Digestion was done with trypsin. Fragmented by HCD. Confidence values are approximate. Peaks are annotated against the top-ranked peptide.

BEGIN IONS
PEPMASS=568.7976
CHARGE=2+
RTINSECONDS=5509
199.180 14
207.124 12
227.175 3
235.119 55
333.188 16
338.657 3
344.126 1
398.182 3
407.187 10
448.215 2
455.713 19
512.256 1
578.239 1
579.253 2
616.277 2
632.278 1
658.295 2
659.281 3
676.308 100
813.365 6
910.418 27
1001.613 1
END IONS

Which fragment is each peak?
333.188 = y3 +TGR, 448.215 = y4 +D, 579.253 = y5 +M, 676.308 = y6 +P, 338.657 = y6^2, 813.365 = y7 +H, 407.187 = y7^2, 910.418 = y8 +P, 455.713 = y8^2, 512.256 = y9^2 +I, 227.175 = b2 +LI, 658.295 = y6-18, 659.281 = y6-17, 398.182 = y7-18^2, 199.180 = a2, 207.124 = internal-PH-28, 235.119 = internal-PH, 344.126 = internal-PMD, 578.239 = internal-PHPMD

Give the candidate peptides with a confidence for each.
LIPHPMDTGR
Match probability: 99%
Also possible: none

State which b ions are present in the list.
b2.

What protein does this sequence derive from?
Sulfur oxidation protein SoxZ (soxZ, Q8KDM8), residues 17 to 26.

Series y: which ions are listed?
y3, y4, y5, y6, y7, y8 and y9.

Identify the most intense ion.
m/z 676.308 is identified as y6, representing the last 6 residues (PMDTGR), charge 1+.